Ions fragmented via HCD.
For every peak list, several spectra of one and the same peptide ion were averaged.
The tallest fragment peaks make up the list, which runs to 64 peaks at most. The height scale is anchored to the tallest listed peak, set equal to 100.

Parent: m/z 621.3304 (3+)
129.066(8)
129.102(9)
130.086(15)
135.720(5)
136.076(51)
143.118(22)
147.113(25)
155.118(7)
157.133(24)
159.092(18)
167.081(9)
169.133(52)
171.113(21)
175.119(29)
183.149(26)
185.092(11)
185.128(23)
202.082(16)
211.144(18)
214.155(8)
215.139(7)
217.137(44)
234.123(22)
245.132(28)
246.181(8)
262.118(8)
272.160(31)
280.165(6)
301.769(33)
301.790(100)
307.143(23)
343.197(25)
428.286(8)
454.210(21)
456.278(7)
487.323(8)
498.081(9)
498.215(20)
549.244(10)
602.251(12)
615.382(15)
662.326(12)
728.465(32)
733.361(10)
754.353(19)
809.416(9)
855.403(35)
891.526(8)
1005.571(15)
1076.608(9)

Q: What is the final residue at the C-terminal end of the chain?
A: Lysine, written K.

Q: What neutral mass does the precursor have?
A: 1860.969 Da, found by subtracting 1.00728 from the m/z and multiplying the difference by 3.

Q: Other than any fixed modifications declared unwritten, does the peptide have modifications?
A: None to report.

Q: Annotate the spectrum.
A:
- 147.113: y1
- 246.181: y2
- 487.323: y4
- 615.382: y5
- 728.465: y6
- 891.526: y7
- 1005.571: y8
- 1076.608: y9
- 202.082: b2
- 602.251: b6
- 129.102: y1-H2O
- 130.086: y1-NH3
- 136.076: imm(Y)

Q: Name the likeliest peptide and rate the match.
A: NSNSAQIAANYLQQIVK, secure

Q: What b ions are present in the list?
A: b2 and b6.

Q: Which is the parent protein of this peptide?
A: Probable multidrug ABC transporter permease YbhR (ybhR, P0AFP9), residues 125 to 141.

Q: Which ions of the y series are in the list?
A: y1, y2, y4, y5, y6, y7, y8 and y9.